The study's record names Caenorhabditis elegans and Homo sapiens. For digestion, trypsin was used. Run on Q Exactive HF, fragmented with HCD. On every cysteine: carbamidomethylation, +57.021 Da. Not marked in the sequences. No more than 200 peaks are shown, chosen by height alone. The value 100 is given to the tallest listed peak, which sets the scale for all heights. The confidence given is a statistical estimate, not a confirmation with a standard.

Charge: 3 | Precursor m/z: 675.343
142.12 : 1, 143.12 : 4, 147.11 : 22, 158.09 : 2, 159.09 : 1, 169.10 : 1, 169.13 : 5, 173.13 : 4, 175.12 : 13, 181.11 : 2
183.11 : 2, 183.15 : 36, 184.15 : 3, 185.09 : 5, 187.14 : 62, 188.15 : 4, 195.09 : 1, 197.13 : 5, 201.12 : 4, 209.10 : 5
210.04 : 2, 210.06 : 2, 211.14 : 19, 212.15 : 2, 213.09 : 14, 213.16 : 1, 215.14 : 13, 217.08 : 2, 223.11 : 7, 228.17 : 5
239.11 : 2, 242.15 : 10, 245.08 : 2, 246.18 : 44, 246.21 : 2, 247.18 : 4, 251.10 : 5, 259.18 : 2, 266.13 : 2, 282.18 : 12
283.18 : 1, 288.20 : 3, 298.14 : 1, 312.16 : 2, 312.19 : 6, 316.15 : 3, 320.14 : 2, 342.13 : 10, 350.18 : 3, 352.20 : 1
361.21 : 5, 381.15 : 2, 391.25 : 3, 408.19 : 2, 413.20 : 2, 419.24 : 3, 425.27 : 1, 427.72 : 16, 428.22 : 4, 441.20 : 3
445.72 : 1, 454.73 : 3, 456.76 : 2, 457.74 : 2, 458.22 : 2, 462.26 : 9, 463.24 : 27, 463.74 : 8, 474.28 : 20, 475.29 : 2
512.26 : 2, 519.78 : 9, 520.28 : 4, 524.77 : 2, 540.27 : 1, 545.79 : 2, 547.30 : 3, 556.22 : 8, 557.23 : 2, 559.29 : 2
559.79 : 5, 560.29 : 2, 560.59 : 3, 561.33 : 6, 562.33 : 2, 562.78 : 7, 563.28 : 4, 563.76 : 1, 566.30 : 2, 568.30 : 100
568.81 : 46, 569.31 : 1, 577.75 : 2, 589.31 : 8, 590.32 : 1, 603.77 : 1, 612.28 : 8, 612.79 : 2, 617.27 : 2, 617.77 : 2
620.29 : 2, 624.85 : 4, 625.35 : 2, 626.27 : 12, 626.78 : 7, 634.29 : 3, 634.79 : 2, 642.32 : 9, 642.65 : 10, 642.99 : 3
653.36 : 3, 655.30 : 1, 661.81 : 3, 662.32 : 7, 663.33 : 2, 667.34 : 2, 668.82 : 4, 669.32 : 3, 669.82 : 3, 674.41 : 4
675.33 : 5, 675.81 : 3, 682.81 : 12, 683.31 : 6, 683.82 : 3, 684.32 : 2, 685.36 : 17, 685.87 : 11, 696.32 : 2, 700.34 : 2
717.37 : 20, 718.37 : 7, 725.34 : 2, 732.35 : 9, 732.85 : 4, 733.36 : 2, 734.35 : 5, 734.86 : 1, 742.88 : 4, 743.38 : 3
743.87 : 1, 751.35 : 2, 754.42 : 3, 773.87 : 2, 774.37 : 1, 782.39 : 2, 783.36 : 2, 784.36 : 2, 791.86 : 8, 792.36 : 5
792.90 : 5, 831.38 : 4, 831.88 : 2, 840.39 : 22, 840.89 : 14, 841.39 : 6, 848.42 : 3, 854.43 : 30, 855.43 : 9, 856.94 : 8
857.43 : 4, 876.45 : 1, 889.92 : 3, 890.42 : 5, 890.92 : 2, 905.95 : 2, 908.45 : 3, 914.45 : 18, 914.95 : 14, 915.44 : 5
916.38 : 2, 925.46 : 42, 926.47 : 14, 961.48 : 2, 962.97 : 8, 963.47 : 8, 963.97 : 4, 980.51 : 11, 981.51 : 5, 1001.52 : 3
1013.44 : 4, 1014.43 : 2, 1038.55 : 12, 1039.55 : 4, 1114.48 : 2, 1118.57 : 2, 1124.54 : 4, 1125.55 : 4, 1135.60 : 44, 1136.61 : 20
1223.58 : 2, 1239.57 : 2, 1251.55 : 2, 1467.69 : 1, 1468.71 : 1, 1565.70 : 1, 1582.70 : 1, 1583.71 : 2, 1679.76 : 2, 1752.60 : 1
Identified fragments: y1 at 147.11, y2 at 246.18, y3 at 361.21, y3(2+) at 181.11, y4 at 462.26, y5 at 561.33, y8(2+) at 456.76, y11(2+) at 685.36, y12(2+) at 742.88, y14(2+) at 856.94, y15(2+) at 914.45, y16(2+) at 962.97, y16(3+) at 642.32, b2 at 197.13, b3 at 312.16, b4 at 441.20, b5 at 540.27, b6 at 655.30, b12(2+) at 732.35, b15(2+) at 889.92, y2-18 at 228.17, y14-17(2+) at 848.42, a2 at 169.13, a4 at 413.20, immonium W at 159.09, y2 iso1 at 247.18, y5 iso1 at 562.33, y16(3+) iso1 at 642.65, y16(3+) iso2 at 642.99, y11(2+) iso1 at 685.87, b12(2+) iso1 at 732.85, y12(2+) iso1 at 743.38, y14(2+) iso1 at 857.43, b15(2+) iso1 at 890.42, y15(2+) iso1 at 914.95, y16(2+) iso1 at 963.47, y16(2+) iso2 at 963.97
Proposed peptides:
#1 VPDEVDWRDTHLVTDVK: secure, 99%
Chemical formula: C89H138N24O30
Theoretical neutral mass: 2023.0011 Da
Matched intensity: 20%
Bonds covered: 12 of 16
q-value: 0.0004
Neutral mass: 2023.007 Da
Termini: one end was not made by the enzyme
Residues whose order the peaks leave open: W7-D9, T10-L12